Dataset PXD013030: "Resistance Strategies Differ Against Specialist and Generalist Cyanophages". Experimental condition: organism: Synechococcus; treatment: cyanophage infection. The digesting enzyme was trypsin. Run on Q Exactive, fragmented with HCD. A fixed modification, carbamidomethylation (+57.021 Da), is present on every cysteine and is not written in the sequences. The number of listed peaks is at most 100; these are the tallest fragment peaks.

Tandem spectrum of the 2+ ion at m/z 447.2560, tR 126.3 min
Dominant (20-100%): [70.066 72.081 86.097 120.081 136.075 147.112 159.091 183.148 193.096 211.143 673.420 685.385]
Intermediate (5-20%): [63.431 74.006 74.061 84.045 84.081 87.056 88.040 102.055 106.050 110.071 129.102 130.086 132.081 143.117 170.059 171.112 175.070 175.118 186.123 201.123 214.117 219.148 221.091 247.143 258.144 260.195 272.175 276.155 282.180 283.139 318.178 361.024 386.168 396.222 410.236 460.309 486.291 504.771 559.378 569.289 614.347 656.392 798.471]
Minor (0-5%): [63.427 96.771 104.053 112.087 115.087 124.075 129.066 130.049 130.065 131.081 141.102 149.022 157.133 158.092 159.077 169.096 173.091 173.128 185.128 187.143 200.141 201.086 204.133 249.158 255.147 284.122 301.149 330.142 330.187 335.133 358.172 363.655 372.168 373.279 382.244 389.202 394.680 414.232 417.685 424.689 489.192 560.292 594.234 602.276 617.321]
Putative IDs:
  GYNVSILK, probability 0.99
Mass error: -4.9 ppm; Intensity explained: 41%; Cleavages seen: 6 of 7; Neutral mass: 892.497 Da; Order not fixed by the main ion series: G1-Y2
What each peak is: 72.081 Imm-V | 84.081 Imm-K-NH3 | 86.097 Imm-L/I | 87.056 Imm-N | 129.102 y1-H2O+ | 130.086 y1-NH3+ | 136.075 Imm-Y | 147.112 y1+ | 193.096 a2+ | 221.091 b2+ | 260.195 y2+ | 283.139 int NVS-H2O | 301.149 int NVS | 335.133 b3+ | 373.279 y3+ | 410.236 y7-NH3++ | 414.232 int NVSI | 460.309 y4+ | 559.378 y5+ | 656.392 y6-NH3+ | 673.420 y6+